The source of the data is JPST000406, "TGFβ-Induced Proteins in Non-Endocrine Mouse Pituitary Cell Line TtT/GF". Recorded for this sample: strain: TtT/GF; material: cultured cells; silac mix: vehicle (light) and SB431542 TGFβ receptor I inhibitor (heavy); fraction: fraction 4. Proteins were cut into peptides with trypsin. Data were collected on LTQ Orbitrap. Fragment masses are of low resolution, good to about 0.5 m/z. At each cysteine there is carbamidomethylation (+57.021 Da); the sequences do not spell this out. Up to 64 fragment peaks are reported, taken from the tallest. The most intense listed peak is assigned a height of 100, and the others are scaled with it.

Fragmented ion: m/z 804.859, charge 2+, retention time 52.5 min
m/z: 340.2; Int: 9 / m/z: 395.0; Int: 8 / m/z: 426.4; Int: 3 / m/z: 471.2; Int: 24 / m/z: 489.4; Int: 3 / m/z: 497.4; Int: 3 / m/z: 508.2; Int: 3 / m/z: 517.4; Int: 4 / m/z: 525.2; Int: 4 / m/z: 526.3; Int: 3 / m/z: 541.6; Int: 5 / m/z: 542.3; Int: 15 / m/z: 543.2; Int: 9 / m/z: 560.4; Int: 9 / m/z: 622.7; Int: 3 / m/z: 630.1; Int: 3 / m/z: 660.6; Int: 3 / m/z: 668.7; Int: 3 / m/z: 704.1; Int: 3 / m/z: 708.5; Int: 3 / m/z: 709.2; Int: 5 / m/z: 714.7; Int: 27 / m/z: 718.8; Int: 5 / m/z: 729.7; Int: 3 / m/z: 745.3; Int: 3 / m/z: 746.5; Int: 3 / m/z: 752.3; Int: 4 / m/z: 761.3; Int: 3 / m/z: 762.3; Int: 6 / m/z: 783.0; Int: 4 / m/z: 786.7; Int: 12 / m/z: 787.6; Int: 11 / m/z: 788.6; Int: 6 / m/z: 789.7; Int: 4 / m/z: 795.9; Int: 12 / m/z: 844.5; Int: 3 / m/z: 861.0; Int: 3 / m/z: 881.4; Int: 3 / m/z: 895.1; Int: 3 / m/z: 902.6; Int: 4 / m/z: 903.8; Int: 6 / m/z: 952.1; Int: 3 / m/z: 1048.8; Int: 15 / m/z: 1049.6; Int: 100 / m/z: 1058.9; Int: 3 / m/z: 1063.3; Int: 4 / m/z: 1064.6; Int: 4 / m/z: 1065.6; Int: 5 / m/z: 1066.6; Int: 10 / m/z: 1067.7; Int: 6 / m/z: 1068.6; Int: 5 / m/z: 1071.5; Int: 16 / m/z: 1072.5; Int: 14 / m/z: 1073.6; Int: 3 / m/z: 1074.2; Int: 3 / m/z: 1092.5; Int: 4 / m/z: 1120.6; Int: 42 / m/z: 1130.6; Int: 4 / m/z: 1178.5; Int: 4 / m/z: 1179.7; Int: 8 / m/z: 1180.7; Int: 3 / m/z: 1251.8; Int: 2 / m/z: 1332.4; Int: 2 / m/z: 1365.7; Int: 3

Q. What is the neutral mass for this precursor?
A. 1607.703 Da, found by subtracting 1.00728 from the m/z and multiplying the difference by 2.

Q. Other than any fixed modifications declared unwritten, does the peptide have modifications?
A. Yes, modified as follows: a heavy SILAC label on K13.

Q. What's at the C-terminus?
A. Lysine (K).

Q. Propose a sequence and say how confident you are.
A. ENNMAPYYEALCK(+6) (very high, 99%)

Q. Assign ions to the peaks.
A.
340.2 → b3-H2O
426.4 → y3
471.2 → b4-H2O
489.4 → b4
497.4 → y4
542.3 → b5-H2O
560.4 → b5
795.9 → parent-H2O²⁺
1049.6 → y8
1120.6 → y9
1251.8 → y10
1365.7 → y11